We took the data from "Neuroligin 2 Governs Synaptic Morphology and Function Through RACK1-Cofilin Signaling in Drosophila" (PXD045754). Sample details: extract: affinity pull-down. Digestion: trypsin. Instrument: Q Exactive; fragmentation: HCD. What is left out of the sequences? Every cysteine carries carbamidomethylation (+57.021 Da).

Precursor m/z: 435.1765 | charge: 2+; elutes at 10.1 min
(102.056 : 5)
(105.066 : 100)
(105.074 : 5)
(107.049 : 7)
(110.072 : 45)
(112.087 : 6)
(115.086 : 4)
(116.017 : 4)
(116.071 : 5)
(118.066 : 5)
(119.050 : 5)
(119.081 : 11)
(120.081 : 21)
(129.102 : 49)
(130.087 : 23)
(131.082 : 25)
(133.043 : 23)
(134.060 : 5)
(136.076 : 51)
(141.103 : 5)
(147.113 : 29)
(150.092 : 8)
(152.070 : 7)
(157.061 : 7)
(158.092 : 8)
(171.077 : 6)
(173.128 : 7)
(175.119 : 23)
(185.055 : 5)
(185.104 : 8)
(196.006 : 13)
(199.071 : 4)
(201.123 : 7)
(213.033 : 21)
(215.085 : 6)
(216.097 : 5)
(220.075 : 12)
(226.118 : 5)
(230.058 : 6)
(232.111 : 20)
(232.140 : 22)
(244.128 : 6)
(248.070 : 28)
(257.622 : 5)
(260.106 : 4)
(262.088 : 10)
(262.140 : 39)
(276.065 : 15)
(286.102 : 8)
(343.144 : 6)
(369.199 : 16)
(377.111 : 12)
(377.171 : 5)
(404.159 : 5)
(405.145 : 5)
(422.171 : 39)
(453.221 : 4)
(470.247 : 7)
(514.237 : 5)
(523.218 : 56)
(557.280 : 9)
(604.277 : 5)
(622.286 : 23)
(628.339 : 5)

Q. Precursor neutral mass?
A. By the relation M = (m/z − 1.00728) × 2, M is 868.338 Da.

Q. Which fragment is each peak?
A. {"y4": 523.218, "y1-H2O": 129.102, "y3": 422.171, "y2": 262.140, "y1": 147.113, "b2": 248.070, "y5": 622.286, "immonium C(cam)": 133.043, "y1-NH3": 130.087, "a2": 220.075, "internal-TCD": 377.111, "y2-H2O": 244.128, "b2-H2O": 230.058, "y5-H2O": 604.277, "y3-NH3": 405.145, "y3-H2O": 404.159}

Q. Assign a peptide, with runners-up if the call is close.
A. SCVTCDK
How sure: very strong, 99%